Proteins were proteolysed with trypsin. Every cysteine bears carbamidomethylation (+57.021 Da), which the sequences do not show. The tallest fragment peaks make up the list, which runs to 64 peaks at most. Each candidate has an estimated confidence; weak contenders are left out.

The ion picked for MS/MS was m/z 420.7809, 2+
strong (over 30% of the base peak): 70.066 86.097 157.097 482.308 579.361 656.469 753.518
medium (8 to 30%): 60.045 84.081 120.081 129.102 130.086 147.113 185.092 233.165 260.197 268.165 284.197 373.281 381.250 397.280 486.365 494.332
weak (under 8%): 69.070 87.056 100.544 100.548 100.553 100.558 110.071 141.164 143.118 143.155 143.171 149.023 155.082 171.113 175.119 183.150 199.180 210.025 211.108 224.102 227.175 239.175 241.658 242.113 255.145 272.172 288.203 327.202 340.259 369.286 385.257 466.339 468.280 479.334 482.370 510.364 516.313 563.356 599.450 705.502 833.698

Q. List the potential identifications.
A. SPGILLIK (very strong, 99%)

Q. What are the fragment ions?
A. 147.11 y1; 260.20 y2; 373.28 y3; 486.37 y4; 599.45 y5; 656.47 y6; 753.52 y7; 185.09 b2; 242.11 b3; 468.28 b5; 129.10 y1-H2O; 130.09 y1-NH3; 224.10 b3-H2O; 563.36 b6-H2O; 60.05 a1; 157.10 a2; 143.12 internal GI-CO; 155.08 internal PG; 171.11 internal GI; 199.18 internal IL-CO; 227.18 internal IL; 268.17 internal PGI; 284.20 internal GIL; 340.26 internal ILL; 381.25 internal PGIL; 397.28 internal GILL; 494.33 internal PGILL; 70.07 imm P; 84.08 imm K-NH3; 86.10 imm L/I